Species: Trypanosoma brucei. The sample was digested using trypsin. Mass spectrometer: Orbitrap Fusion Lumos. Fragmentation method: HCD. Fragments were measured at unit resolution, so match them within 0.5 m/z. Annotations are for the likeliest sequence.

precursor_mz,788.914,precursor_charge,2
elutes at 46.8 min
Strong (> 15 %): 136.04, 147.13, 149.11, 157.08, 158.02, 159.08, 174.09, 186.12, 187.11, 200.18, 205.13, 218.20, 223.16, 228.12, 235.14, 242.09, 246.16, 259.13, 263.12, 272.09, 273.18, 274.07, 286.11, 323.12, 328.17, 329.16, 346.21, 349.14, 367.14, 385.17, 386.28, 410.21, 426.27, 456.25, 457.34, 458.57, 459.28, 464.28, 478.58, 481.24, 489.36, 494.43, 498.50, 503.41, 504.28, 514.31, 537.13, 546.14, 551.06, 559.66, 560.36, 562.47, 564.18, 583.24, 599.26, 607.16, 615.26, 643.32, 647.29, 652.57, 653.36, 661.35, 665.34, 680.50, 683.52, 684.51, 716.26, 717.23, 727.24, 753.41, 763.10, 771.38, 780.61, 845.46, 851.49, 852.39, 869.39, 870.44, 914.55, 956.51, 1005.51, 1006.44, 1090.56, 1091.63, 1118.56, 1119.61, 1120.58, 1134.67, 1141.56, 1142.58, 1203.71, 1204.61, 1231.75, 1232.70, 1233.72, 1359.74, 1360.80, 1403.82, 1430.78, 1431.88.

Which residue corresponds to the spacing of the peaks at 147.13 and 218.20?
The distance between the peaks is 71.07, which fits the residue mass of alanine (A), 71.04.

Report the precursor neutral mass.
First m/z − 1.00728, then × 2: 1575.813 Da.

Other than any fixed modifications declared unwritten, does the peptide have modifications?
Yes, this peptide has carbamidomethylation on C8.

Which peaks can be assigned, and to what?
y1 at 147.13, y2 at 218.20, y3 at 346.21, y4 at 459.28, b7 at 845.46, b8 at 1005.51, b8^2+ at 503.41, b9 at 1118.56, b10 at 1231.75, b11 at 1359.74, b12 at 1430.78, y2-H2O at 200.18, y3-H2O at 328.17, b3 or y6^2+ at 367.14, Y immonium at 136.04, b8 isotope at 1006.44, b9 isotope at 1119.61, b10 isotope at 1232.70, b11 isotope at 1360.80, b12 isotope at 1431.88

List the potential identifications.
#1 RPLEGYEC(cam)LLQAK (high, 99%)

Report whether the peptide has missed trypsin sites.
No site was missed.

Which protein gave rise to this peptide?
Uncharacterized protein (Tb07.22O10.540, Q57XM5), residues 126 to 138.